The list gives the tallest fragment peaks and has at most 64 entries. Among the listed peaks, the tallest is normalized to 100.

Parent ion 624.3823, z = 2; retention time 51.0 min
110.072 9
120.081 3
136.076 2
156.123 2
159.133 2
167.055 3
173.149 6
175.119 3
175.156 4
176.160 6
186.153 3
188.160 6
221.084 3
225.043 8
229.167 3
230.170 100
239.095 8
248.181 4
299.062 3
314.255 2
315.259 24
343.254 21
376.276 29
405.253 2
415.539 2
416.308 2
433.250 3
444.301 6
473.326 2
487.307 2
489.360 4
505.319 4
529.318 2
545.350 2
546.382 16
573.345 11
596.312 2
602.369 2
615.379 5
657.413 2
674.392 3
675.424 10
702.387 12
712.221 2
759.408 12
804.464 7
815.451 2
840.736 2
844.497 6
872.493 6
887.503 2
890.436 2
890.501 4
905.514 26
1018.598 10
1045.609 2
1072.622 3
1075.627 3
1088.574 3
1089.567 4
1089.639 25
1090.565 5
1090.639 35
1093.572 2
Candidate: (tmt)-ITEEGLK(tmt) - confident, 99%
Theoretical neutral mass: 1246.7538 Da
Precursor mass error: -3.0 ppm
Explained intensity: 60%
Backbone bonds with an ion: 6 of 6
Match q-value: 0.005
Protein match: Sarcoglycan delta (SGCD, A0A9L0R0W5)
Taxon: Equus caballus
Peak annotations: y1 = 376.28, y2 = 489.36, y3 = 546.38, y4 = 675.42, y5 = 804.46, y6 = 905.51, b1 = 343.25, b2 = 444.30, b3 = 573.35, b4 = 702.39, b5 = 759.41, b6 = 872.49, y4-H2O = 657.41, y6-H2O = 887.50, a1 = 315.26, a2 = 416.31, a3 = 545.35, a4 = 674.39, a6 = 844.50, p-H2O++ = 615.38, tag ion = 230.17

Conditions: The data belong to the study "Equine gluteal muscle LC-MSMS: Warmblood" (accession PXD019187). Material from Equus caballus was analysed. Sample conditions: strain: Warmblood; material: gluteus medius muscle; mixed groups: myofibrillar myopathy and control horses in one TMT10 set; extract: RIPA buffer protein extract, tryptic peptides. Enzymatic digestion was performed using trypsin. The instrument used was Q Exactive HF.